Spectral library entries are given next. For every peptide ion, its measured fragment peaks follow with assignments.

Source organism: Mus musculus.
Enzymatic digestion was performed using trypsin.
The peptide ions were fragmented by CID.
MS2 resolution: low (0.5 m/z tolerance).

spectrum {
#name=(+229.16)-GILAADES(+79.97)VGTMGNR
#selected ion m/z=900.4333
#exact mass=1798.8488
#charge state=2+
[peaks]
287.1[10] [b1]
372.2[12] [a2]
400.2[21] [b2]
513.3[25] [b3]
584.2[25] [b4]
635.3[22] [y6]
655.3[16] [b5]
734.2[15] [y7]
770.4[100] [b6]
803.1[20] [y8-98]
820.2[5]
829.3[10]
833.1[7]
834.1[7]
836.4[5]
842.5[91]
860.4[32]
871.5[11] [a7]
875.9[9]
882.6[17]
888.2[5]
891.3[46] [prec-18^2]
914.2[10]
932.2[69] [y9-98]
933.4[9] [y9-98 M+1]
968.3[15] [b8-98]
1012.1[7] [y9-18]
1030.2[9] [y9]
1047.3[15] [y10-98]
1067.6[27] [b9-98]
1118.3[16] [y11-98]
1189.3[23] [y12-98]
1190.5[7]
1302.4[19] [y13-98]
1303.3[7] [y13-98 M+1]
1527.6[7] [b14-98]
1543.6[7]
1544.6[12]
1545.6[5]
1546.7[6]
}
P(correct): 98%